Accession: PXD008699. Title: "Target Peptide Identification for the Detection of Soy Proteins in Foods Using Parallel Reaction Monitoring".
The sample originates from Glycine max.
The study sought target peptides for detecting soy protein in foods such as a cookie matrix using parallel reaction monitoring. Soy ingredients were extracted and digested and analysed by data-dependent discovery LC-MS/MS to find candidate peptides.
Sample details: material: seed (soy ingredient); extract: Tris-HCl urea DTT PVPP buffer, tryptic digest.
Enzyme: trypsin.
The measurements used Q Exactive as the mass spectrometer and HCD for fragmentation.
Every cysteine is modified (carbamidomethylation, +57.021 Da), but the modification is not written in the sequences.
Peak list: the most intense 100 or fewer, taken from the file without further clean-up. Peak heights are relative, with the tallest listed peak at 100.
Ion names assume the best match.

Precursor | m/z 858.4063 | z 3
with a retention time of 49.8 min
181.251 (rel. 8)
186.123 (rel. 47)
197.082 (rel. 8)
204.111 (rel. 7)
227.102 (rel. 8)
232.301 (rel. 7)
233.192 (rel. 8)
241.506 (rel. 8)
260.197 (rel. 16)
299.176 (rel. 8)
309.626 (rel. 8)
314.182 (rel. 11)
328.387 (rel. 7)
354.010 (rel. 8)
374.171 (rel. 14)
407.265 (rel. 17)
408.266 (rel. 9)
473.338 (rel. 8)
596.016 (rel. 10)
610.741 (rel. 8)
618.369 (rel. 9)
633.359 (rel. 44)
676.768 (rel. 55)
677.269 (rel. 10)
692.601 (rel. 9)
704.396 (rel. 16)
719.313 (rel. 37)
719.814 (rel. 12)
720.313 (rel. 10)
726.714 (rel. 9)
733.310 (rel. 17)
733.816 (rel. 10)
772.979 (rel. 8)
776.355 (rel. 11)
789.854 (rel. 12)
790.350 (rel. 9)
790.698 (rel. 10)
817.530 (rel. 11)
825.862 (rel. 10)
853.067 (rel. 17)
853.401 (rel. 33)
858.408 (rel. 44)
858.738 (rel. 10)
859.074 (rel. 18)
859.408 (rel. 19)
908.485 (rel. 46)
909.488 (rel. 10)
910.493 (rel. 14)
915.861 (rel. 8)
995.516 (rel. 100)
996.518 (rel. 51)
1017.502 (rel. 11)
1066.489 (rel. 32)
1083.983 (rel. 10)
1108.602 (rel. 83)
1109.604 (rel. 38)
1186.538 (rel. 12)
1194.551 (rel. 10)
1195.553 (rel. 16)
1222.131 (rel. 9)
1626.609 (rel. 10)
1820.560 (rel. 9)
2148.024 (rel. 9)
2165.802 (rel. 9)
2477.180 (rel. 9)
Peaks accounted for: 186.123: b2; 227.102: int(PE); 260.197: y2; 314.182: b3; 374.171: int(PEF); 407.265: y3; 408.266: y3 iso1; 610.741: b11-H2O++; 633.359: y5; 676.768: b12++; 677.269: b12++ iso1; 704.396: y6; 733.310: b13++; 733.816: b13++ iso1; 789.854: b14++; 790.350: b14++ iso1; 858.408: p+++; 858.738: p+++ iso1; 859.074: p+++ iso2; 859.408: p+++ iso3; 908.485: y8; 909.488: y8 iso1; 995.516: y9; 996.518: y9 iso1; 1066.489: y19++; 1083.983: b20++; 1108.602: y10; 1109.604: y10 iso1; 1194.551: y21++
Putative IDs: {"GKQQEEENEGSNILSGFAPEFLK with a sodium ion in place of a proton (+21.982 Da) (unlocalised)": "good, 90%"}
Protein: Glycinin G2 (GY2, P04405) | Residues: 205-227 | Organism: Glycine max | Precursor neutral mass: 2572.197 Da